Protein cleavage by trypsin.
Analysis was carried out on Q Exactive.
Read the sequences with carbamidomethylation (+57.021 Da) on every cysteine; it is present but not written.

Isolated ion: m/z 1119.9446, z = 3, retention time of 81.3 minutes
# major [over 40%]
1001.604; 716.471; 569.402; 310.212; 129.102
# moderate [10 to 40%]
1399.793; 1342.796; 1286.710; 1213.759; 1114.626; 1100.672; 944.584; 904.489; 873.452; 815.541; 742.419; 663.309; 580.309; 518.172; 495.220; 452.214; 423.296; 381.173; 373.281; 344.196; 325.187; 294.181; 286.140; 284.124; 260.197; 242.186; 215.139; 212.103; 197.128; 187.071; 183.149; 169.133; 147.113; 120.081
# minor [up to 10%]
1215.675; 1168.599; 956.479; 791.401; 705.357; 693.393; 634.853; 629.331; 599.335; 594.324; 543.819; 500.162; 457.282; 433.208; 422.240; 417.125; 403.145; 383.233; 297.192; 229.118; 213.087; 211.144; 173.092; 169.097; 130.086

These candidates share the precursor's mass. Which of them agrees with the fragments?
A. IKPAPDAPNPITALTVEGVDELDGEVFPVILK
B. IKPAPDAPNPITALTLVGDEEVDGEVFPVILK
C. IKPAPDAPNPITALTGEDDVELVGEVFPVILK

Selected: C, IKPAPDAPNPITALTGEDDVELVGEVFPVILK. The counts of b and y ions that match are 15 for A, 15 for B and 18 for C.

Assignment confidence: almost certain
What each peak is: y_1 +K (147.11); y_2 +L (260.20); y_3 +I (373.28); y_5 +PV (569.40); y_6 +F (716.47); y_7 +V (815.54); y_8 +E (944.58); y_9 +G (1001.60); y_10 +V (1100.67); y_11 +L (1213.76); y_12 +E (1342.80); b_2 +IK (242.19); b_7 (693.39); b_9 +PN (904.49); b_11 +PI (1114.63); b_12 +T (1215.68); b_13 +A (1286.71); b_14 +L (1399.79); y_1-H2O (129.10); y_1-NH3 (130.09); b_4-NH3 2+ (197.13); b_12-H2O 2+ (599.34); b_13-H2O 2+ (634.85); b_15-NH3 2+ (742.42); int(PA) (169.10); int(TA) (173.09); int(PI-CO) (183.15); int(DA) (187.07); int(PI) (211.14); int(PN) (212.10); int(PD) (213.09); int(IT) (215.14); int(VE) (229.12); int(APD) (284.12); int(VGE) (286.14); int(KPA) (297.19); int(PVI) (310.21); int(NPI) (325.19); int(VFP) (344.20); int(TGED) (403.15); int(GEDD) (417.13); int(PNPI) (422.24); int(PVIL) (423.30); int(GEVF) (433.21); int(PAPDA) (452.21); int(FPVI) (457.28); int(PDAPN) (495.22); int(PNPITA) (594.32); imm. F (120.08)